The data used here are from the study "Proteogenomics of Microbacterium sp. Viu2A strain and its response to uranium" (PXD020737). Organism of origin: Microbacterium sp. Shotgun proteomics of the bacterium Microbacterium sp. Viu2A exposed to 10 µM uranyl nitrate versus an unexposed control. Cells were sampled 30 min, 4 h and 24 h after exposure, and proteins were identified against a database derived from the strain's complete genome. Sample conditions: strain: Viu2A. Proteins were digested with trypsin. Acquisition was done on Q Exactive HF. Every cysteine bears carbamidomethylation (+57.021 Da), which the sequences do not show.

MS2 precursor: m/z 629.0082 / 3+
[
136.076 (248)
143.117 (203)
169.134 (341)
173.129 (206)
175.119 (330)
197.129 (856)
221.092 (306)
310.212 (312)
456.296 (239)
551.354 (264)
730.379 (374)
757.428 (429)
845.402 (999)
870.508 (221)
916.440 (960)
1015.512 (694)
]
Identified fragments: 175.119 -> y(1) +R | 730.379 -> y(6) | 845.402 -> y(7) +D | 916.440 -> y(8) +A | 1015.512 -> y(9) +V | 221.092 -> b(2) +YG | 757.428 -> b(8) | 870.508 -> b(9) +I | 169.134 -> int VP-CO | 197.129 -> int VP | 310.212 -> int PVL | 551.354 -> int PVLAGI | 136.076 -> imm Y
Suggested sequence: YGVPVLAGIVADTPEEVR
Certainty: probable
Molecular formula: C85H137N21O27
Error: +1.9 ppm
Backbone bonds with an ion: 7 of 17
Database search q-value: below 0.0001
Precursor neutral mass: 1884.003 Da
Order taken from the database: Y1-G2, V3-G8, T13-V17